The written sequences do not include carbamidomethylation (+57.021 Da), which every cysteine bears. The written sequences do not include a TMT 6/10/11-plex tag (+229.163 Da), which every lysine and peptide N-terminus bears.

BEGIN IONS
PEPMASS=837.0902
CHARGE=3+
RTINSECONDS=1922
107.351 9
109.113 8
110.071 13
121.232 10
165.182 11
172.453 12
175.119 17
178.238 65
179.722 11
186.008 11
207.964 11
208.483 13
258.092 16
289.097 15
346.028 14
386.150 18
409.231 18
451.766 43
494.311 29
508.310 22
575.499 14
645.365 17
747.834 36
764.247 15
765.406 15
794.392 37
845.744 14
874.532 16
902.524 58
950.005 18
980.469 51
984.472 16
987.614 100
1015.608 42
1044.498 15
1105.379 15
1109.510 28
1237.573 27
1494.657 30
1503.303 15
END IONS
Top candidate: RATTVSGIPCQEWGAQEPHR
ID confidence: 90%
Other candidates: nothing close
Mods: only the fixed ones | Chemical formula: C104[13C]4H170N33[15N]O33S | Calculated monoisotopic mass: 2508.2495 Da | Precursor mass error: -0.3 ppm | Explained intensity: 64% | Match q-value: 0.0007 | Protein match: Plasminogen (PLG, A0ABI7ZLQ3) | Taxon: Felis catus | Order not shown by the fragments: R1-G7, P9-C10, G14-E17, P18-H19
Ion assignments: 175.119: y1; 409.231: y3; 794.392: y7; 980.469: y8; 1109.510: y9; 1237.573: y10; 1494.657: y12; 747.834: y12^2; 902.524: b7; 451.766: b7^2; 1015.608: b8; 508.310: b8^2; 765.406: b12^2; 874.532: a7; 987.614: a8; 258.092: internal-PC; 289.097: internal-CQ; 386.150: internal-PCQ; 110.071: imm(H)

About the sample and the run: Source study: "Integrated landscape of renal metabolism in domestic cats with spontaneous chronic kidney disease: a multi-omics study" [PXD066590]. organism=Felis catus. Proteolysis: trypsin. Measurements were performed with Orbitrap Fusion Lumos as the instrument.